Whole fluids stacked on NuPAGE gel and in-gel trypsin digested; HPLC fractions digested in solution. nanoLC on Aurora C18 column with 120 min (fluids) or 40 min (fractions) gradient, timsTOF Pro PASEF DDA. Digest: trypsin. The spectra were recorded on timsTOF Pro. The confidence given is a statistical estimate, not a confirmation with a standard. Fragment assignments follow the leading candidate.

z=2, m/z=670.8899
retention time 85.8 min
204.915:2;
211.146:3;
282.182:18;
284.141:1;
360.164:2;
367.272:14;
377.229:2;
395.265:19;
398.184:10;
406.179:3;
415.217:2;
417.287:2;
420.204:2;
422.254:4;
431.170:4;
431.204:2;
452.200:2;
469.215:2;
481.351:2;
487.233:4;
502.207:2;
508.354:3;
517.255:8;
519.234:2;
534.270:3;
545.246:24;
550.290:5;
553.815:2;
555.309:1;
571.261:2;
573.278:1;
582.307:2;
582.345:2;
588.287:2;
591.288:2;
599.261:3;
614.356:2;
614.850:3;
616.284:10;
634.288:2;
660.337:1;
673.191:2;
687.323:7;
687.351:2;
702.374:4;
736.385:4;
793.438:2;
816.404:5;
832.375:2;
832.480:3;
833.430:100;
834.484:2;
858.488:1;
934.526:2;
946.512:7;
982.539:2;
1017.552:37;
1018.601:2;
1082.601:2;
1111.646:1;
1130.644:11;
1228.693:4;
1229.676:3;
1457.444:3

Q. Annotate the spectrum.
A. {"550.290": "y5", "736.385": "y6", "833.430": "y7", "946.512": "y8", "1017.552": "y9", "1130.644": "y10", "614.356": "y11++", "211.146": "b2", "395.265": "b4", "508.354": "b5", "816.404": "y7-NH3", "367.272": "a4", "282.182": "PIA internal", "284.141": "PW internal", "398.184": "PWN internal", "519.234": "WNFA internal", "687.323": "PWNFAA internal"}

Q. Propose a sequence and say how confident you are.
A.
#1 IPIAIPWNFAAK | very strong, 99%